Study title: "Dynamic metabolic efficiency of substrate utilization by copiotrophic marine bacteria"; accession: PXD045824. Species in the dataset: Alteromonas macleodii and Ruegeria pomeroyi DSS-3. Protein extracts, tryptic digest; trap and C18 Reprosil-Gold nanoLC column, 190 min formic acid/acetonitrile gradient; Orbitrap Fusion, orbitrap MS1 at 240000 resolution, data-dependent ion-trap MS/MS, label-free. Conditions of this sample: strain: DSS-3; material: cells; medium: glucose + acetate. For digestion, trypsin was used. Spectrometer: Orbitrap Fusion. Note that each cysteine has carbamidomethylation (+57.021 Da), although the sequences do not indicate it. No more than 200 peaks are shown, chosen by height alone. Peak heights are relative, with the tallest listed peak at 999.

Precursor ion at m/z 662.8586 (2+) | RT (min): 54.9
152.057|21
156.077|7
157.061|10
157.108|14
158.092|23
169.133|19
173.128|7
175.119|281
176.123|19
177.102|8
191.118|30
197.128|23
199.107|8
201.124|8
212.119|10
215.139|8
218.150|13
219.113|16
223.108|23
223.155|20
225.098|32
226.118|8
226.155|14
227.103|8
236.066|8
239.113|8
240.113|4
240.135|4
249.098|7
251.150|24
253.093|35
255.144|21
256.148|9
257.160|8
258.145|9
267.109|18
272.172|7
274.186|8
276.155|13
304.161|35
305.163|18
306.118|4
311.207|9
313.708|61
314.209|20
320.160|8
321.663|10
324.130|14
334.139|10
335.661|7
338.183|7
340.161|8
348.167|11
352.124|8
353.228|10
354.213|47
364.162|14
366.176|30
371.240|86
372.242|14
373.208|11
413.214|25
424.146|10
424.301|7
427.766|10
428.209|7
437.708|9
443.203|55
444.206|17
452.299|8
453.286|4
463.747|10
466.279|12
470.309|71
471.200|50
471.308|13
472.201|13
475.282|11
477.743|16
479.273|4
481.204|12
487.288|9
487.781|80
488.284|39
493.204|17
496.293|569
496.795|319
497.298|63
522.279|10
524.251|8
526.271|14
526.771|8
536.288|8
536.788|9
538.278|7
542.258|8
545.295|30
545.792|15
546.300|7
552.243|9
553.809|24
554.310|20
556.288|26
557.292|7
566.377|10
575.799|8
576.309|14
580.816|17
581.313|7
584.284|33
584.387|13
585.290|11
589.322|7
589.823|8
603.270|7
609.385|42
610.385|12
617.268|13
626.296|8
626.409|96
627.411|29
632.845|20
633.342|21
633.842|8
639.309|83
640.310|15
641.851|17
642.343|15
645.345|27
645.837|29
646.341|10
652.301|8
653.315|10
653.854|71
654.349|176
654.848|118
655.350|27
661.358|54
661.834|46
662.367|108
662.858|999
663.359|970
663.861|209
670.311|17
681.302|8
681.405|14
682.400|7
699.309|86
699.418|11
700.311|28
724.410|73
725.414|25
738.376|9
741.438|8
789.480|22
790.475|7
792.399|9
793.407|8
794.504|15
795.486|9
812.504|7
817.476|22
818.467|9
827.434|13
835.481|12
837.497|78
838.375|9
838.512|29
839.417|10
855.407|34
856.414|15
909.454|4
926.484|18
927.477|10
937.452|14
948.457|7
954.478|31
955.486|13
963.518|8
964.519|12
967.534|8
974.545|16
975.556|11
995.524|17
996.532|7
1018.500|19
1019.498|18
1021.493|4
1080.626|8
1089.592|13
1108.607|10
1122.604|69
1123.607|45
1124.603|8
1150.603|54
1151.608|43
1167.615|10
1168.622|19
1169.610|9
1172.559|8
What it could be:
1. FADHLDRVPVR (confidence 0.99)
Chemical formula: C59H93N19O16; Error: -1.6 ppm; Share of listed intensity explained: 79%; Taxon: Ruegeria pomeroyi; Measured neutral mass: 1323.703 Da; Stretches of unproven order: none
Peak assignments: y1-H2O 157.108, y1-NH3 158.092, int(VP-CO) 169.133, y1 175.119, y1 13C 176.123, a2 191.118, int(VP) 197.128, b2 219.113, int(HL-CO) 223.155, int(DH-CO) 225.098, int(HL) 251.150, int(DH) 253.093, y2-NH3 257.160, y2 274.186, y5++ 313.708, y5++ 13C 314.209, int(ADH) 324.130, b3 334.139, y3-H2O 353.228, y3-NH3 354.213, int(DHL) 366.176, y3 371.240, y3 13C 372.242, y7++ 427.766, b7++ 428.209, a4 443.203, a4 13C 444.206, y4-H2O 452.299, y4-NH3 453.286, y4 470.309, b4 471.200, y4 13C 471.308, b4 13C 472.201, b8++ 477.743, int(DHLD) 481.204, y8-H2O++ 487.288, y8-NH3++ 487.781, y8-NH3++ 13C 488.284, y8++ 496.293, y8++ 13C 496.795, y8++ 13C2 497.298, int(HLDR) 522.279, b9++ 526.271, b9++ 13C 526.771, y9-NH3++ 545.295, y9-NH3++ 13C 545.792, y9++ 553.809, y9++ 13C 554.310, a5 556.288, a5 13C 557.292, b10++ 575.799, y10-NH3++ 580.816, y10-NH3++ 13C 581.313, b5 584.284, b5 13C 585.290, y10++ 589.322, y10++ 13C 589.823, y5-NH3 609.385, y5-NH3 13C 610.385, y5 626.409, y5 13C 627.411, precursor-H2O++ 653.854, precursor-NH3++ 654.349, precursor-NH3++ 13C 654.848, precursor-NH3++ 13C2 655.350, precursor++ 662.858, precursor++ 13C 663.359, precursor++ 13C2 663.861, b6-H2O 681.302, b6 699.309, b6 13C 700.311, y6-NH3 724.410, y6-NH3 13C 725.414, y6 741.438, y7-NH3 837.497, b7 855.407, b7 13C 856.414, a8 926.484, b8-NH3 937.452, b8 954.478, b8 13C 955.486, y8-NH3 974.545, y8-NH3 13C 975.556, a10 1122.604, a10 13C 1123.607, a10 13C2 1124.603, b10 1150.603, b10 13C 1151.608
Looks chimeric with: SDKTTHFGFETVPEHEK/3 at m/z 663.65, with y2 276.155, y3 413.214, y4 542.258, y5 639.309, b6 670.311, y6 738.376, y10 1172.559